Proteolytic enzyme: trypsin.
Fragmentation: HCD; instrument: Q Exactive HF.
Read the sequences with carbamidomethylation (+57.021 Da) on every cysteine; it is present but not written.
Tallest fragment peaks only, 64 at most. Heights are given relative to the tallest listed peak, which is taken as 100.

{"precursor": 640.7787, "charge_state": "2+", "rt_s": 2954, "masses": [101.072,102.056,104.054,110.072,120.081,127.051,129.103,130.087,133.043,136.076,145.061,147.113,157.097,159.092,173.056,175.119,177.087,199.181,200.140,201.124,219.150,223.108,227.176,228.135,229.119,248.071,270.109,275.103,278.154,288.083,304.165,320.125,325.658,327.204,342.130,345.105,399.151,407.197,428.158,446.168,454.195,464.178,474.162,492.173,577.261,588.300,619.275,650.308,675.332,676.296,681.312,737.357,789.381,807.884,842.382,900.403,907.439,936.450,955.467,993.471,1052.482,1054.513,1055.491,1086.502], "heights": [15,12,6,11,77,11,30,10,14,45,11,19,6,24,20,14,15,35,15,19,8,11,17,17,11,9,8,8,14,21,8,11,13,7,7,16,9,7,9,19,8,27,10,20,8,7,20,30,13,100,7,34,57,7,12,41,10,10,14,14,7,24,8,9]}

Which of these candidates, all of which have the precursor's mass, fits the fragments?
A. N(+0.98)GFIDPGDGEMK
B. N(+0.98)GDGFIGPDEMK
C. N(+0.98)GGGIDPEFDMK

Answer: B, N(+0.98)GDGFIGPDEMK.

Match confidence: near certain
Fragment matches:
  147.113 y1
  278.154 y2
  407.197 y3
  619.275 y5
  676.296 y6
  789.381 y7
  936.450 y8
  993.471 y9
  173.056 b2
  288.083 b3
  345.105 b4
  492.173 b5
  129.103 y1-H2O
  130.087 y1-NH3
  474.162 b5-H2O
  145.061 a2
  464.178 a5
  270.109 internal-GPD
  320.125 internal-DGF
  342.130 internal-PDE
  399.151 internal-GPDE
  102.056 imm(E)
  104.054 imm(M)
  120.081 imm(F)